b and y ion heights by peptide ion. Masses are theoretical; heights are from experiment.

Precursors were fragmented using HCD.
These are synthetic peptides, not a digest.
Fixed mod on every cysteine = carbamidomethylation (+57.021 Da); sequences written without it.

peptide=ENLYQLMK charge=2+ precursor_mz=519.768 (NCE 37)
[
147.113 <99> y1
244.093 <48> b2
278.153 <100> y2
357.177 <4> b3
391.237 <66> y3
519.296 <64> y4
682.359 <83> y5
795.443 <36> y6
909.486 <3> y7
]

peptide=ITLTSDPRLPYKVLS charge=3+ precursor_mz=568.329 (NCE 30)
[
106.050 <3> y1
215.139 <51> b2
219.134 <11> y2
318.202 <2> y3
429.271 <3> b4
446.297 <3> y4
536.829 <100> y9^2
631.330 <3> b6
637.859 <8> y11^2
688.383 <23> y12^2
693.393 <2> b12^2
706.413 <2> y6
742.927 <6> b13^2
744.925 <31> y13^2
795.448 <23> y14^2
884.484 <1> b8
1072.651 <7> y9
1274.710 <1> y11
]

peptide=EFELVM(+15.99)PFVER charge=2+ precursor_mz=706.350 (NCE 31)
[
175.119 <15> y1
277.118 <22> b2
304.162 <9> y2
397.697 <6> y6^2
403.230 <5> y3
406.161 <33> b3
503.773 <2> y8^2
519.245 <9> b4
550.298 <3> y4
618.313 <6> b5
647.351 <100> y5
794.387 <69> y6
893.455 <50> y7
1006.539 <23> y8
1135.582 <16> y9
]